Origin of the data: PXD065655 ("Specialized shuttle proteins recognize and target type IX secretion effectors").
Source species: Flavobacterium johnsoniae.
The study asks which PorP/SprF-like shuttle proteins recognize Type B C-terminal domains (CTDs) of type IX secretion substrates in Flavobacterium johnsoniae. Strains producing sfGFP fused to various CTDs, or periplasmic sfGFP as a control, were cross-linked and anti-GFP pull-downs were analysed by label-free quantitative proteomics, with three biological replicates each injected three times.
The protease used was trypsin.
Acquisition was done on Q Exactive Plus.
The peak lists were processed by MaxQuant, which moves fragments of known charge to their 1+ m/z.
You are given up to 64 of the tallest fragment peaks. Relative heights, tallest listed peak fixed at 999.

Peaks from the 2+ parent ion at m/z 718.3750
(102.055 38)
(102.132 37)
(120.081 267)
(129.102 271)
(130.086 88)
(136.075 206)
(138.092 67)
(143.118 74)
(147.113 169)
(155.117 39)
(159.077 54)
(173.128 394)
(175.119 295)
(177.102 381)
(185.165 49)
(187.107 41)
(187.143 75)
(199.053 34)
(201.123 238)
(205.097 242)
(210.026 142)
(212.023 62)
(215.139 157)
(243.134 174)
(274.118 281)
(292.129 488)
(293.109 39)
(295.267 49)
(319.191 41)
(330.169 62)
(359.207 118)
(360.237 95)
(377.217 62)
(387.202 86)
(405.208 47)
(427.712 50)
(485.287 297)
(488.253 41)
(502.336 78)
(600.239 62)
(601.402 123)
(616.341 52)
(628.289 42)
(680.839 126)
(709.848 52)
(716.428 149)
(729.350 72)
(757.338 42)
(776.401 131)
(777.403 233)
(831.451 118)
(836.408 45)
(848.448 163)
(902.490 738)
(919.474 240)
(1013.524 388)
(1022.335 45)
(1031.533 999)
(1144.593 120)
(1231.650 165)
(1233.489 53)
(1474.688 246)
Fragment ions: {"147.11": "y1 +K", "502.34": "y4 +NLK", "601.40": "y5 +V", "716.43": "y6 +D", "831.45": "y7 +D", "902.49": "y8 +A", "1031.53": "y9 +E", "1231.65": "y11 +SI", "205.10": "b2 +GF", "292.13": "b3 +S", "405.21": "b4 +I", "129.10": "y1-H2O", "130.09": "y1-NH3", "1013.52": "y9-H2O", "274.12": "b3-H2O", "387.20": "b4-H2O", "177.10": "a2", "377.22": "a4", "173.13": "int. SI-CO", "201.12": "int. SI", "215.14": "int. IE-CO", "243.13": "int. IE", "102.06": "imm(E)", "120.08": "imm(F)"}
Hits: {"GFSIEADDVNLKK": 0.99}
Modifications: none; Formula: C63H102N16O22; Precursor error: -0.0 ppm; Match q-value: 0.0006; From protein: Carboxypeptidase Q (SAMN05444388_10457, A0A1M5M5Z8); Neutral mass: 1434.735 Da; Order not shown by the fragments: G1-F2, N10-K12